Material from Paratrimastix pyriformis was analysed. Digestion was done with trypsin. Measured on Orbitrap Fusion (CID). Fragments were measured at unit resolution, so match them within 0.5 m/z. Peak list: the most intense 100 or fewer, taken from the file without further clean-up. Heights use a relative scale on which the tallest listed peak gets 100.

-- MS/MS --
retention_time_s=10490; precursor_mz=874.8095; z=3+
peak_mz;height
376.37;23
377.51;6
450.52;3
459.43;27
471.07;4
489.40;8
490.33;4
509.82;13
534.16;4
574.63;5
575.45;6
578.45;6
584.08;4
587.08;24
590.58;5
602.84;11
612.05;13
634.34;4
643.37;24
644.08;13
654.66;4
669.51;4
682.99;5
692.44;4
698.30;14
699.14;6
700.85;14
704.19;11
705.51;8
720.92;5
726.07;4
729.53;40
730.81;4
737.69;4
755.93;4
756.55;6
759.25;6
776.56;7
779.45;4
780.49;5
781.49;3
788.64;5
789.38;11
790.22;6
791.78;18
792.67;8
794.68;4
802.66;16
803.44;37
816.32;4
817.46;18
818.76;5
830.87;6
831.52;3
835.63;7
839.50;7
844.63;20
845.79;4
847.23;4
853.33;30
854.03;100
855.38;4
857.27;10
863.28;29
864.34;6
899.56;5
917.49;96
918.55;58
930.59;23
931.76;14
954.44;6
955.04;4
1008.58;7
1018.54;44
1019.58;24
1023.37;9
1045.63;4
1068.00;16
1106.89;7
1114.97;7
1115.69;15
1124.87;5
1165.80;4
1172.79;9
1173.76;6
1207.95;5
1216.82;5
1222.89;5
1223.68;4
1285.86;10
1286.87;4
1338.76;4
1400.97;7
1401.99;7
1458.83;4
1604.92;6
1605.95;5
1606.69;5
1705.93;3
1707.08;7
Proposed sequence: [TMT6plex]-TMLELLNQLDGFTPDDTIK[TMT6plex], confident, 99%
Calculated mass: 2621.4028 Da
Matched intensity: 52%
Bond coverage: 12 of 18
Source protein: 26S proteasome regulatory subunit 6A (PAPYR_2839, A0ABQ8USB8)
Protein positions: 280-298
Protein's organism: Paratrimastix pyriformis
Neutral mass: 2621.407 Da
Order not shown by the fragments: T1-L3, E4-L5, N7-Q8, P14-D15, D16-T17
Labelled peaks: y1 376.37 | y2 489.40 | y4 705.51 | y6 917.49 | y6++ 459.43 | y7 1018.54 | y7++ 509.82 | y9++ 612.05 | y10++ 669.51 | y11++ 726.07 | b3 575.45 | b5 817.46 | b6 930.59 | b8 1172.79 | b8++ 587.08 | b9 1285.86 | b9++ 643.37 | b10++ 700.85 | b11++ 729.53 | b12 1604.92 | b13 1705.93 | b13++ 853.33 | b17++ 1068.00 | y6-H2O 899.56 | y9-H2O++ 602.84 | b13-H2O++ 844.63 | y1 isotope 377.51 | y6 isotope 918.55 | b6 isotope 931.76 | y7 isotope 1019.58 | b8 isotope 1173.76 | b9 isotope 1286.87 | b12 isotope 1605.95